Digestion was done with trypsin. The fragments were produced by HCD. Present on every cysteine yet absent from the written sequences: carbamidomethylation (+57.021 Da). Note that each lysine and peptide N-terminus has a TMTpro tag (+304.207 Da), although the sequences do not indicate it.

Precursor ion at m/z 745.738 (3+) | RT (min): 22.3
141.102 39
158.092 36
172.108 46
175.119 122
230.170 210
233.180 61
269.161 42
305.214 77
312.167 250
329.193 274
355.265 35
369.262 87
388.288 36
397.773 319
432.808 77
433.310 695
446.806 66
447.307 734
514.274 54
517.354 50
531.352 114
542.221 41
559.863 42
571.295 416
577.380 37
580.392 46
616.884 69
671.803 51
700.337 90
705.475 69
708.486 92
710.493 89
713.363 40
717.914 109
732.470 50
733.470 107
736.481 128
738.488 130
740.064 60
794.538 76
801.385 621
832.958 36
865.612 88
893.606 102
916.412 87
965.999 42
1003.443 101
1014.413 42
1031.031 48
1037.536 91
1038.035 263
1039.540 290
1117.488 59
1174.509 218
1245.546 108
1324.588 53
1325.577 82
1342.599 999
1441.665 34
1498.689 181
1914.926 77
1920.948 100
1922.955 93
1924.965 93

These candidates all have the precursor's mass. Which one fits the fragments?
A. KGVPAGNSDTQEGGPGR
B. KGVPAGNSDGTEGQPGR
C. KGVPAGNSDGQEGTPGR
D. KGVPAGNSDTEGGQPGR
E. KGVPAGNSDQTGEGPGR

KGVPAGNSDTEGGQPGR, labeled D. Matched b and y ions stand at 23 for A, 23 for B, 22 for C, 25 for D and 22 for E.

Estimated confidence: 99%
Ions assigned:
y_1 +R: 175.119
y_3 +PG: 329.193
y_5 +GQ: 514.274
y_6 +G: 571.295
y_7 +E: 700.337
y_8 +T: 801.385
y_9 +D: 916.412
y_10 +S: 1003.443
y_11 +N: 1117.488
y_12 +G: 1174.509
y_13 +A: 1245.546
y_14 +P: 1342.599
y_14++: 671.803
y_15 +V: 1441.665
y_16 +G: 1498.689
b_1++ +K: 369.262
b_2 +G: 794.538
b_2++: 397.773
b_3 +V: 893.606
b_3++: 447.307
b_5++ +PA: 531.352
b_6++ +G: 559.863
b_7++ +N: 616.884
b_9++ +SD: 717.914
b_11++ +TE: 832.958
y_1-NH3: 158.092
y_3-NH3: 312.167
y_14-H2O: 1324.588
y_14-NH3: 1325.577
a_3: 865.612
precursor-NH3+++: 740.064
internal PAGNSD: 542.221
cleaved tag: 305.214